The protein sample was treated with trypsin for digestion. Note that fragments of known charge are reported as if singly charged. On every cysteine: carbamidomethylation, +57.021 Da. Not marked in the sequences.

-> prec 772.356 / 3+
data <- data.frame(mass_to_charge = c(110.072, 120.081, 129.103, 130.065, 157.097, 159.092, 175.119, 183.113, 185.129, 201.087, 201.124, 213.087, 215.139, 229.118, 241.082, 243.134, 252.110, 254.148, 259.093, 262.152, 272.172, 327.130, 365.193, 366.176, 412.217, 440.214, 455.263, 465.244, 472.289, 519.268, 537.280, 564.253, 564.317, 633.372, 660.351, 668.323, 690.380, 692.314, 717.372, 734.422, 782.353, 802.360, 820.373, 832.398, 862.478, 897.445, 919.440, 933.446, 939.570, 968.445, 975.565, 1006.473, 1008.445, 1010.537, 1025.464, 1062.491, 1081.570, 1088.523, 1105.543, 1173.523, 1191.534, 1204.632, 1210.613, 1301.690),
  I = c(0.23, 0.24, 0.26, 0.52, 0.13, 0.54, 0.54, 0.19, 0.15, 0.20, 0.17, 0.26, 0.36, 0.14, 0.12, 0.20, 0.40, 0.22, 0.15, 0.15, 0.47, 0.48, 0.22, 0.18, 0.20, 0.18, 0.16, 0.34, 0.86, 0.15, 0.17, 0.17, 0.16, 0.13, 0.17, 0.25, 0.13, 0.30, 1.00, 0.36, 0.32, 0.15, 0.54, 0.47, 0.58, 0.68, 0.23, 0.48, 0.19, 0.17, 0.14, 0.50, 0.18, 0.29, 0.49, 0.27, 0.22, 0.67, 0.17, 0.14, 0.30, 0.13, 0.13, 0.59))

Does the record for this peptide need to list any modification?
Yes, this peptide has deamidation on N14.

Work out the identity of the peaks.
y7 (717.372), y4 (472.289), immonium W (159.092), y1 (175.119), b9 (1025.464), y9 (933.446), y8 (832.398), b2 (252.110), y11 (1191.534), y10 (1062.491), b6 (668.323), immonium H (110.072), b3 (365.193), b9-NH3 (1008.445), b8 (968.445), b5 (537.280), y6 (660.351), y4-NH3 (455.263), b5-H2O (519.268), y2 (262.152), y11-H2O (1173.523)

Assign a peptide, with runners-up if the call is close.
NHLTAMNWGVEETN[+0.9840]GGMPLSR (0.99)

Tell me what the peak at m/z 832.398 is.
It is y8 at m/z 832.398: the last 8 residues (NGGMPLSR), charge 1+.

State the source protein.
Galectin (LOC118278601, A0A9R0F5E5, Spodoptera frugiperda), residues 71 to 91 (not unique: other genes encoding it, 1).